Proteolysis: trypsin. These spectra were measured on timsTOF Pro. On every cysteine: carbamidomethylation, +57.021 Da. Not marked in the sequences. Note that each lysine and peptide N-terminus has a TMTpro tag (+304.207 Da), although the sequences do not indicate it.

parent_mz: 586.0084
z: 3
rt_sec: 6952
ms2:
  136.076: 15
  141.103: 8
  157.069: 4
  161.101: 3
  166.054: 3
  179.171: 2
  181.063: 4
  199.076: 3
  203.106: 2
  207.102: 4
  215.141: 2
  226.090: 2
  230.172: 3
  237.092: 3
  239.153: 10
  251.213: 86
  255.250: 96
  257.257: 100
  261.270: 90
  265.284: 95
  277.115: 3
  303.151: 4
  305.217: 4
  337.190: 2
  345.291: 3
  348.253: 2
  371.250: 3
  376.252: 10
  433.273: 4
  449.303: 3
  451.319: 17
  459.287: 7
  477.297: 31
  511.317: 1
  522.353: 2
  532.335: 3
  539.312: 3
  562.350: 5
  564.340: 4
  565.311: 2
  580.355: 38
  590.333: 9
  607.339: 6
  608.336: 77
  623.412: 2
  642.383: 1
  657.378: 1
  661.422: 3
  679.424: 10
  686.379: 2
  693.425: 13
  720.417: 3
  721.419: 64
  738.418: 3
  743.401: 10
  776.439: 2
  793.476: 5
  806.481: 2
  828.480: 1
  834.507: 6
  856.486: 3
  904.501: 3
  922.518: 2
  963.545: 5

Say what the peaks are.
y1 = 451.319, y2 = 580.355, y3 = 679.424, y4 = 793.476, y5 = 922.518, b1 = 376.252, b2 = 477.297, b3 = 608.336, b4 = 721.419, b5 = 834.507, b6 = 963.545, y2-H2O = 562.350, y3-H2O = 661.422, y4-NH3 = 776.439, y5-H2O = 904.501, b2-H2O = 459.287, b3-H2O = 590.333, a1 = 348.253, a2 = 449.303, a4 = 693.425

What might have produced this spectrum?
ATMLIENVEK
Reliability: 0.99

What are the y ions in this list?
y1, y2, y3, y4 and y5.

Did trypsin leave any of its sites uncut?
Count: 0.

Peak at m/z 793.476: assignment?
For m/z 793.476, the assignment is y4: the last 4 residues (NVEK), charge 1+.